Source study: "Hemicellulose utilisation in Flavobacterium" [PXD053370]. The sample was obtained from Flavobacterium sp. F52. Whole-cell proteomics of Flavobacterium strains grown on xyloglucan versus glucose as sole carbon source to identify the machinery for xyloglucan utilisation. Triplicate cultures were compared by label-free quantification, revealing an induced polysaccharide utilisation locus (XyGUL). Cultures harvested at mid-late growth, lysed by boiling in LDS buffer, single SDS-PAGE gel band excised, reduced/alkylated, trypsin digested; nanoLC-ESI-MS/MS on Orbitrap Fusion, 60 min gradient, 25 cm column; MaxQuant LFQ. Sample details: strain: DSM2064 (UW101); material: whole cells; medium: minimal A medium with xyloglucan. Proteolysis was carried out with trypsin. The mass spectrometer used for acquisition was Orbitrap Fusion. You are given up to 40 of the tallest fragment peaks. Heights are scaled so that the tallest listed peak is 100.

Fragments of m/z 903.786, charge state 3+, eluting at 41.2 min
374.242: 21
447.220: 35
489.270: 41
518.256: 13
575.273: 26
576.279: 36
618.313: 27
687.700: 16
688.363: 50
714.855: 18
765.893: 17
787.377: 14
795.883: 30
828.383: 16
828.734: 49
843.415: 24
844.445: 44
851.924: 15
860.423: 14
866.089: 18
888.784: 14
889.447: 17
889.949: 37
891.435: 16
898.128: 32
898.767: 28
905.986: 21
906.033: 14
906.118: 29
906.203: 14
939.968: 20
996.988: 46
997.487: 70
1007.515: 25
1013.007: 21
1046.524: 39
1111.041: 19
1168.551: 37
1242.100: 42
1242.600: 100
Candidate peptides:
1) ILFDEVNTTFTHGNIYGVIGAN[Deamidated]GAGK (prob. 90%)
Modified residues: deamidation on N22; Chemical formula: C122H185N31O39; Calculated monoisotopic mass: 2708.3446 Da; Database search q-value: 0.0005; Order not shown by the fragments: T9-T11, H12-I15, G17-V18, N22-K26
Fragment annotation:
374.242: 21 <b3>
447.220: 35 <y5>
489.270: 41 <b4>
518.256: 13 <y6>
575.273: 26 <y7>
576.279: 36 <unknown>
618.313: 27 <b5>
687.700: 16 <unknown>
688.363: 50 <y8>
714.855: 18 <y15²⁺>
765.893: 17 <unknown>
787.377: 14 <unknown>
795.883: 30 <unknown>
828.383: 16 <unknown>
828.734: 49 <unknown>
843.415: 24 <b15-NH3²⁺>
844.445: 44 <y10>
851.924: 15 <b15²⁺>
860.423: 14 <unknown>
866.089: 18 <y25³⁺>
888.784: 14 <unknown>
889.447: 17 <y18²⁺>
889.949: 37 <unknown>
891.435: 16 <unknown>
898.128: 32 <unknown>
898.767: 28 <unknown>
905.986: 21 <unknown>
906.033: 14 <unknown>
906.118: 29 <unknown>
906.203: 14 <unknown>
939.968: 20 <y19²⁺>
996.988: 46 <y20²⁺>
997.487: 70 <y20²⁺ M+1>
1007.515: 25 <y11>
1013.007: 21 <unknown>
1046.524: 39 <y21²⁺>
1111.041: 19 <y22²⁺>
1168.551: 37 <y23²⁺>
1242.100: 42 <y24²⁺>
1242.600: 100 <y24²⁺ M+1>